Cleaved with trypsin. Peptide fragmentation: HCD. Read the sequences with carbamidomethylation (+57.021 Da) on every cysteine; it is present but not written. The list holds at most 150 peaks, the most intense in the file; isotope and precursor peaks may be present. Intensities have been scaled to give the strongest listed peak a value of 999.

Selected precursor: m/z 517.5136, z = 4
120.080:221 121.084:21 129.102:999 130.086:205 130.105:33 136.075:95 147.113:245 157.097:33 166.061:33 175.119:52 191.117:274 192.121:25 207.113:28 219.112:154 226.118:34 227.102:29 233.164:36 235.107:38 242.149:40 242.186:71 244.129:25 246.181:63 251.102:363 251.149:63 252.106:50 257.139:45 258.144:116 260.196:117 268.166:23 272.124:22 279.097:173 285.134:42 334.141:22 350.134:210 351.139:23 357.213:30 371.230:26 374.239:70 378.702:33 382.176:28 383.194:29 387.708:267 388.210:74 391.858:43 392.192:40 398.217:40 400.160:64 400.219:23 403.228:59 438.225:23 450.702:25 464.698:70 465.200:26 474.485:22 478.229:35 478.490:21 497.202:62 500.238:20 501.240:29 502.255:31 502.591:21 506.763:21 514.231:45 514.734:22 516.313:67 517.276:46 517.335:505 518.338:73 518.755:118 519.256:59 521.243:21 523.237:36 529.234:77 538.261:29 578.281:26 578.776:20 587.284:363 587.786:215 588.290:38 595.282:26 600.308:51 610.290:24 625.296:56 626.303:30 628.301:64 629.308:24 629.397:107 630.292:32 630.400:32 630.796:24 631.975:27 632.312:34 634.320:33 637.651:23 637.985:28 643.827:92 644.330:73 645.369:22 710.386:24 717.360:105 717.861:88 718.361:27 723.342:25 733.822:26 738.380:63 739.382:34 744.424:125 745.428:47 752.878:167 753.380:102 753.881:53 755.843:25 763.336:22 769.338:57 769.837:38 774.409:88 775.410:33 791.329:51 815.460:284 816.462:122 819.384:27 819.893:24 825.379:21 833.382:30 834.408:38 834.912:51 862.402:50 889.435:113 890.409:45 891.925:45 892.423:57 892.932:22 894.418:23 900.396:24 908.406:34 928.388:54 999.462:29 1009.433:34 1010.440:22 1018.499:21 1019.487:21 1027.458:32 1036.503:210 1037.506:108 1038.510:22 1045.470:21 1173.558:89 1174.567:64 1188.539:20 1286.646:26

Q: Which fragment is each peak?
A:
mz,ion
120.080,immonium F
121.084,immonium F 13C
129.102,a(1)
130.086,y(1)-NH3
130.105,a(1) 13C
136.075,immonium Y
147.113,y(1)
157.097,b(1)
191.117,int. AF-CO
192.121,int. AF-CO 13C
207.113,int. YA-CO
219.112,int. AF
235.107,int. YA
244.129,int. KD
246.181,y(2)
251.102,int. DY-CO
251.149,int. IH
252.106,int. DY-CO 13C
257.139,int. HF-CO
268.166,b(2)-NH3
279.097,int. DY
285.134,int. HF
350.134,int. DYA
351.139,int. DYA 13C
357.213,y(4)-NH3
374.239,y(4)
378.702,y(7)-H2O++
382.176,int. YAF
383.194,b(3)-NH3
387.708,y(7)++
388.210,y(7)++ 13C
391.858,y(10)+++
392.192,y(10)+++ 13C
398.217,int. FIH
400.160,int. HFD
400.219,b(3)
478.229,int. KDYA
478.490,y(16)++++
497.202,int. DYAF
502.255,y(13)+++
502.591,y(13)+++ 13C
578.281,y(10)-H2O++
587.284,y(10)++
587.786,y(10)++ 13C
588.290,y(10)++ 13C2
634.320,b(5)
637.651,y(16)+++
637.985,y(16)+++ 13C
643.827,y(11)++
644.330,y(11)++ 13C
645.369,y(6)
717.360,y(12)++
717.861,y(12)++ 13C
718.361,y(12)++ 13C2
752.878,y(13)++
753.380,y(13)++ 13C
753.881,y(13)++ 13C2
774.409,y(7)
775.410,y(7) 13C
834.408,y(14)++
834.912,y(14)++ 13C
889.435,y(8)
891.925,y(15)++
892.423,y(15)++ 13C
892.932,y(15)++ 13C2
1018.499,y(9)-H2O
1019.487,y(9)-NH3
1036.503,y(9)
1037.506,y(9) 13C
1038.510,y(9) 13C2
1173.558,y(10)
1174.567,y(10) 13C
1286.646,y(11)

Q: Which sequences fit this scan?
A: [+43.0058]-LKDYAFIHFDERDGAVK 99%